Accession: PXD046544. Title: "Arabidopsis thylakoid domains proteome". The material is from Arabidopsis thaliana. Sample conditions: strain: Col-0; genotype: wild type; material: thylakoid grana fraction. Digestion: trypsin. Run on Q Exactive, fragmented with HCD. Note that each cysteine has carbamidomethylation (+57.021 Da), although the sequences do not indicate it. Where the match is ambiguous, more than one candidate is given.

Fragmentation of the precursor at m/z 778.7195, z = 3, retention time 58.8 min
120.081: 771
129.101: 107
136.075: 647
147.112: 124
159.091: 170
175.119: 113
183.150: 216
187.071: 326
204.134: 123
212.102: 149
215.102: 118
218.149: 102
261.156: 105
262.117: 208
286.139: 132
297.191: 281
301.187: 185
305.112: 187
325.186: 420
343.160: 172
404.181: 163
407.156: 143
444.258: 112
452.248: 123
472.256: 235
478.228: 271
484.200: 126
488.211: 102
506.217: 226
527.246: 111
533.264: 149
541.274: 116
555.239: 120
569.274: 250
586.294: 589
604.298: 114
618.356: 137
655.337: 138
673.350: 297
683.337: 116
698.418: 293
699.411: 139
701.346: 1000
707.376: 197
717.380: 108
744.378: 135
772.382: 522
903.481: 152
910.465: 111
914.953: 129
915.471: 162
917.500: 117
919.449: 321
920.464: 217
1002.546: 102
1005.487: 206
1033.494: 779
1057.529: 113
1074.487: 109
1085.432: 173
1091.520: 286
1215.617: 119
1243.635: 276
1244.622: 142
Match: GEVGYPGGIFNPLNFAPT[+27.9949]QEAK
Conf.: probable
PTMs: formylation on T18
Molecular formula: C107H156N26O33
Calculated mass: 2333.1328 Da
Matched intensity: 60%
Backbone bonds with an ion: 12 of 21
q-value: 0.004
Neutral mass: 2333.137 Da
Matched peaks: y1+ at 147.112, y2+ at 218.149, y5+ at 604.298, y6+ at 701.346, y7+ at 772.382, y8+ at 919.449, y9+ at 1033.494, y11+ at 1243.635, y17++ at 914.953, b2+ at 187.071, b3+ at 286.139, b4+ at 343.160, b5+ at 506.217, b11+ at 1091.520, y1-H2O+ at 129.101, y6-H2O+ at 683.337, b5-H2O+ at 488.211, b11-NH3+ at 1074.487, a5+ at 478.228, internal-NP at 212.102, internal-FN at 262.117, internal-NPL at 325.186, internal-IFNP at 472.256, internal-PT[+27.9949]QE at 484.200, internal-PT[+27.9949]QEA at 555.239, internal-PGGIFN at 586.294, imm. F at 120.081, imm. Y at 136.075